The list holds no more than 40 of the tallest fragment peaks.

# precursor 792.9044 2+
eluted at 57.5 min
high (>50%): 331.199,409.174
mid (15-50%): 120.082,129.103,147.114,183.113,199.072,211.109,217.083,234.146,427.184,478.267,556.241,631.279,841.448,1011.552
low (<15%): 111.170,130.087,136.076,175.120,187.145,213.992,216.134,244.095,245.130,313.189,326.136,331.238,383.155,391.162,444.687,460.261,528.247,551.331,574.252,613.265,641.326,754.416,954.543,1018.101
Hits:
1. (-17.03)-QVDTFGLSLYFPSK	confident, 99%
Modified residues: cyclisation to pyroglutamate on the N-terminus
Monoisotopic mass: 1583.7872 Da
Error: +4.5 ppm
Share of listed intensity explained: 87%
Cleavages seen: 12 of 13
Measured neutral mass: 1583.794 Da
Peak annotations: 120.082 = imm F | 129.103 = y1-H2O+ | 130.087 = y1-NH3+ | 136.076 = imm Y | 147.114 = y1+ | 183.113 = a2+ | 199.072 = internal DT-H2O | 211.109 = b2+ | 216.134 = y2-H2O+ | 217.083 = internal DT | 234.146 = y2+ | 245.130 = internal FP | 313.189 = y3-H2O+ | 326.136 = b3+ | 331.199 = y3+ | 409.174 = b4-H2O+ | 427.184 = b4+ | 460.261 = y4-H2O+ | 478.267 = y4+ | 556.241 = b5-H2O+ | 574.252 = b5+ | 613.265 = b6-H2O+ | 631.279 = b6+ | 641.326 = y5+ | 754.416 = y6+ | 841.448 = y7+ | 1011.552 = y9+

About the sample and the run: This sample is of Homo sapiens origin. The spectra were recorded with HCD fragmentation.